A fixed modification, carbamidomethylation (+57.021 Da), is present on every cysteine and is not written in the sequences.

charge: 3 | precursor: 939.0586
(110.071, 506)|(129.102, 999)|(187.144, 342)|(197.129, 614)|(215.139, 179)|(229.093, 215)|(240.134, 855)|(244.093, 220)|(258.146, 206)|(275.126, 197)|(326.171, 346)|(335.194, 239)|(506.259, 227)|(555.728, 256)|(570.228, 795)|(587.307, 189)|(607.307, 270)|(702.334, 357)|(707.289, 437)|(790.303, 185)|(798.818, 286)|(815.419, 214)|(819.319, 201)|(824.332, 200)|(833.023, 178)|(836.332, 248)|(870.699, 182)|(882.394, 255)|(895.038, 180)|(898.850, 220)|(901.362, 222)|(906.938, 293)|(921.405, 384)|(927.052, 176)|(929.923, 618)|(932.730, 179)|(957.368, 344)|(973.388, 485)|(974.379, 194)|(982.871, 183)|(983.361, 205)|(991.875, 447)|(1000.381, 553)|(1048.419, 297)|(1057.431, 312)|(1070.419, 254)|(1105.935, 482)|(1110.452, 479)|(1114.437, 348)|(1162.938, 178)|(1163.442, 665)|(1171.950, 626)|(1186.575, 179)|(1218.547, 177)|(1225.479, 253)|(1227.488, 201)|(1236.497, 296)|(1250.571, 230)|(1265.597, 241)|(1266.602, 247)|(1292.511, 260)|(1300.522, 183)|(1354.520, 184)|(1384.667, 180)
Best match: LTEKDDISSNDNQEDHHEHHNNAD selected as M+1, probability 0.90
PTMs: none
Elemental formula: C111H164N38O49
Monoisotopic mass: 2813.1509 Da
Precursor neutral mass: 2814.154 Da (M+1 peak)
Order not shown by the fragments: L1-T2, S8-D11, N12-Q13, H20-D24
Annotation: int(EK-H2O) = 240.134; y5 = 570.228; y20-NH3(2+) = 1163.442; y20(2+) = 1171.950; b2-H2O = 197.129; y17(2+) = 1000.381; immonium H = 110.071; y8 = 973.388; y19-NH3(2+) = 1105.935; y9 = 1110.452; y17-NH3(2+) = 991.875; y6 = 707.289; b16(2+) = 921.405; b6 = 702.334; y19(2+) = 1114.437; b3-H2O = 326.171; a2 = 187.144; y18-NH3(2+) = 1048.419; y13(2+) = 798.818; y9(2+) = 555.728; y10 = 1225.479; y7 = 836.332; int(NN) = 229.093; b7 = 815.419; int(EK) = 258.146; y21-NH3(2+) = 1227.488; y21(3+) = 824.332; int(HH) = 275.126; y8 iso1 = 974.379; b5 = 587.307; y13-NH3(2+) = 790.303; y11 = 1354.520; y22(2+) = 1300.522; b2 = 215.139; precursor-H2O(3+) = 932.730; y20-H2O(2+) = 1162.938; b11 = 1218.547

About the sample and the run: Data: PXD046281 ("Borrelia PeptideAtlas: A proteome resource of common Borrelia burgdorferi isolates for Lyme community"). The sample was sourced from Borreliella burgdorferi. Sample details: run type: fraction series; strain: B31-5A4; extract: total proteome, high pH reversed-phase fractionation; fraction: fraction 6.